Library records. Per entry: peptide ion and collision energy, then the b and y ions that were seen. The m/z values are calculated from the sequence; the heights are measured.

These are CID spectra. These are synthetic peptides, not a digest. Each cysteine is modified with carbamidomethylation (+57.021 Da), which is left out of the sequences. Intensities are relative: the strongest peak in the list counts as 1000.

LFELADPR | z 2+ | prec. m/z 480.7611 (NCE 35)
175.119: 31 = y1
261.160: 282 = b2
272.172: 1000 = y2
350.685: 15 = y6++
387.199: 122 = y3
390.202: 192 = b3
424.219: 24 = y7++
458.236: 242 = y4
503.286: 149 = b4
571.320: 219 = y5
574.324: 132 = b5
689.350: 727 = b6
700.362: 620 = y6
786.403: 2 = b7
847.431: 21 = y7

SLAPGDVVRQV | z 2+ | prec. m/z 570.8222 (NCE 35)
201.123: 56 = b2
246.145: 17 = y2
272.160: 92 = b3
300.695: 1 = y5++
358.208: 3 = y6++
369.213: 11 = b4
402.246: 76 = y3
426.235: 22 = b5
435.246: 1000 = y8++
448.253: 6 = b9++
470.764: 470 = y9++
501.314: 44 = y4
512.283: 79 = b10++
527.306: 24 = y10++
541.262: 20 = b6
600.383: 21 = y5
640.330: 24 = b7
715.410: 10 = y6
739.398: 32 = b8
772.431: 15 = y7
869.484: 293 = y8
895.500: 44 = b9
940.521: 45 = y9
1023.558: 3 = b10
1053.605: 1 = y10

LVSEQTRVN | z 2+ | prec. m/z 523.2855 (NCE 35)
213.160: 255 = b2
232.129: 84 = y2
245.143: 1 = y4++
300.192: 41 = b3
309.172: 15 = y5++
373.693: 5 = y6++
388.230: 126 = y3
407.725: 114 = b7++
417.209: 217 = y7++
429.234: 49 = b4
457.259: 117 = b8++
466.743: 38 = y8++
489.278: 197 = y4
557.293: 72 = b5
617.337: 188 = y5
658.341: 48 = b6
746.379: 81 = y6
814.442: 193 = b7
833.411: 1000 = y7
913.510: 258 = b8
932.480: 12 = y8

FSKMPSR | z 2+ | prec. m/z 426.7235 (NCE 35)
175.119: 55 = y1
235.108: 89 = b2
245.626: 7 = y4++
262.151: 15 = y2
296.152: 4 = b5++
309.673: 649 = y5++
353.189: 309 = y6++
359.204: 1000 = y3
363.203: 133 = b3
490.244: 993 = y4
494.243: 358 = b4
591.296: 6 = b5
618.339: 371 = y5
678.328: 15 = b6
705.371: 106 = y6

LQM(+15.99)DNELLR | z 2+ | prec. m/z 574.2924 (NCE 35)
175.119: 40 = y1
242.150: 241 = b2
288.203: 94 = y2
380.203: 1 = y6++
389.185: 48 = b3
401.287: 97 = y3
453.721: 46 = y7++
504.212: 50 = b4
517.750: 192 = y8++
530.330: 50 = y4
618.255: 22 = b5
644.373: 105 = y5
747.298: 28 = b6
759.400: 220 = y6
860.382: 35 = b7
906.435: 1000 = y7
973.466: 46 = b8
1034.494: 4 = y8

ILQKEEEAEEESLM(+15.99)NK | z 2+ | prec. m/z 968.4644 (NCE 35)
355.234: 98 = b3
408.191: 200 = y3
471.251: 9 = b8++
483.329: 143 = b4
498.221: 62 = y8++
521.275: 93 = y4
598.261: 8 = y10++
600.293: 17 = b10++
608.307: 702 = y5
612.372: 376 = b5
664.814: 62 = b11++
727.304: 18 = y12++
737.350: 331 = y6
741.414: 367 = b6
791.351: 559 = y13++
838.390: 157 = b14++
855.380: 331 = y14++
866.392: 589 = y7
870.457: 628 = b7
895.412: 136 = b15++
911.922: 285 = y15++
941.494: 411 = b8
995.435: 385 = y8
1066.472: 890 = y9
1070.536: 567 = b9
1195.515: 608 = y10
1199.579: 367 = b10
1324.557: 792 = y11
1328.622: 746 = b11
1415.654: 176 = b12
1453.600: 1000 = y12
1528.738: 375 = b13
1581.695: 430 = y13
1675.773: 132 = b14
1709.753: 20 = y14
1789.816: 34 = b15
1822.838: 7 = y15